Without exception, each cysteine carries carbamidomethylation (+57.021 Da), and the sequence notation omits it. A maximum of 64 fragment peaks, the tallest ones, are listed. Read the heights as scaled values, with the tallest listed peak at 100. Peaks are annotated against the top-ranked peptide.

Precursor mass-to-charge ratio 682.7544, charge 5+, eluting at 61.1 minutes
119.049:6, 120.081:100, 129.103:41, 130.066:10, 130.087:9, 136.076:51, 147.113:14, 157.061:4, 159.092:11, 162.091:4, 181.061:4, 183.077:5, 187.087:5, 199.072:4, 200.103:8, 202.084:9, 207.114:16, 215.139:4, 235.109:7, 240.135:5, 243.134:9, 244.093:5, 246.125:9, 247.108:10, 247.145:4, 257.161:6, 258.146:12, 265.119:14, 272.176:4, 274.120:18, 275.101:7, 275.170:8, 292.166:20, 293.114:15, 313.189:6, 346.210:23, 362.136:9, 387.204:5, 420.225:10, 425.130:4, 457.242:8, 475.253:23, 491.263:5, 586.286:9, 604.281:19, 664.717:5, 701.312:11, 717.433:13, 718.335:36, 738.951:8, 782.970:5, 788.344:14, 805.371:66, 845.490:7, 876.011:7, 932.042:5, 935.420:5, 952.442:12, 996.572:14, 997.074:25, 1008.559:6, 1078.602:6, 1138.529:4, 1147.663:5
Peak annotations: 147.113 is y1 +K, 275.170 is y2 +Q, 346.210 is y3 +A, 475.253 is y4 +E, 718.335 is y6 +NE, 805.371 is y7 +S, 952.442 is y8 +F, 292.166 is b2 +YK, 420.225 is b3 +Q, 491.263 is b4 +A, 717.433 is b6 +LL, 845.490 is b7 +Q, 1008.559 is b8 +Y, 738.951 is b12^2, 932.042 is b15^2 +SWL, 996.572 is b16^2 +E, 664.717 is b16^3, 129.103 is y1-H2O, 130.087 is y1-NH3, 257.161 is y2-H2O, 258.146 is y2-NH3, 457.242 is y4-H2O, 586.286 is y5-H2O, 701.312 is y6-NH3, 788.344 is y7-NH3, 935.420 is y8-NH3, 200.103 is int. QA, 202.084 is int. SN, 207.114 is int. SF-CO, 215.139 is int. LE-CO, 235.109 is int. SF, 243.134 is int. LE, 244.093 is int. NE, 246.125 is int. SW-CO, 265.119 is int. EY-CO, 274.120 is int. SW, 293.114 is int. EY, 313.189 is int. QAL, 387.204 is int. SWL, 120.081 is F immonium, 136.076 is Y immonium, 159.092 is W immonium, 997.074 is b16^2 M+1
Call: YKQALLQYKKIVSWLEYESSFSNEEAQK
P(correct): 0.99
Modified residues: none
Calculated mass: 3408.7242 Da
Precursor mass error: +3.4 ppm
Explained intensity: 84%
Source protein: Peptidyl-prolyl cis-trans isomerase FKBP4 (FKBP4, Q02790)
Residues: 286-313
Organism: Homo sapiens
Neutral mass: 3408.736 Da
Order taken from the database: Y1-K2, K9-V12, S13-L15, Y17-S20, N23-E24

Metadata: The sample was sourced from Homo sapiens. Digestion was done with trypsin. Fragmented by HCD.